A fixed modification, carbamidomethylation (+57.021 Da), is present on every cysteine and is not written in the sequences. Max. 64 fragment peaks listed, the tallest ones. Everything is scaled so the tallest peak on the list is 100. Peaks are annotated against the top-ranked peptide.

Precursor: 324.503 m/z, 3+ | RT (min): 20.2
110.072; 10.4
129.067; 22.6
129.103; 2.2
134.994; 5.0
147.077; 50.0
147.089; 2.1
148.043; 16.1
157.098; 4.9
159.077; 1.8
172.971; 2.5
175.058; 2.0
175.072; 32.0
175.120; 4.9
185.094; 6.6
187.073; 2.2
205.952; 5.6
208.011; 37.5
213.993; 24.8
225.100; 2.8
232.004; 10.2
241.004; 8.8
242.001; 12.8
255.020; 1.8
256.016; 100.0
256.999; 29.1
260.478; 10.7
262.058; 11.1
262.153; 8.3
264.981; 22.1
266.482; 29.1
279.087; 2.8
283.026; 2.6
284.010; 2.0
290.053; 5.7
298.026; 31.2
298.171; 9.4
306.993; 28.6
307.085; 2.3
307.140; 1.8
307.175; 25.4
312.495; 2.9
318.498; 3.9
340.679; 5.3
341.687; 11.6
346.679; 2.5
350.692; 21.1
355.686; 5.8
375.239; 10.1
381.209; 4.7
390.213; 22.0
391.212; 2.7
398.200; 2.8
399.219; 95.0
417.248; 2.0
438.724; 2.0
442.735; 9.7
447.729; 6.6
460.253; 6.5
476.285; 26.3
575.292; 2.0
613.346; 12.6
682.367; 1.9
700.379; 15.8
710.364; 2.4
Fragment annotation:
| m/z | ion |
|---|---|
| 175.120 | y(1) +R |
| 262.153 | y(2) +S |
| 375.239 | y(3) +I |
| 476.285 | y(4) +T |
| 613.346 | y(5) +H |
| 307.175 | y(5)++ |
| 700.379 | y(6) +S |
| 350.692 | y(6)++ |
| 399.219 | y(7)++ +P |
| 266.482 | y(7)+++ |
| 442.735 | y(8)++ +S |
| 175.072 | b(2) +SS |
| 298.171 | y(5)-H2O++ |
| 682.367 | y(6)-H2O |
| 341.687 | y(6)-H2O++ |
| 390.213 | y(7)-H2O++ |
| 147.077 | a(2) |
| 318.498 | precursor-H2O+++ |
| 157.098 | int(SP-CO) |
| 185.094 | int(SP) |
| 225.100 | int(SH) |
| 110.072 | imm(H) |
Candidates:
* SSPSHTISR | 0.99
Modified residues: none
Elemental formula: C39H66N14O15
Calculated monoisotopic mass: 970.4832 Da
Share of listed intensity explained: 48%
Taxon: Homo sapiens

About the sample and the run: Species of origin: Homo sapiens. enzyme=trypsin. Tandem mass spectra were obtained by HCD.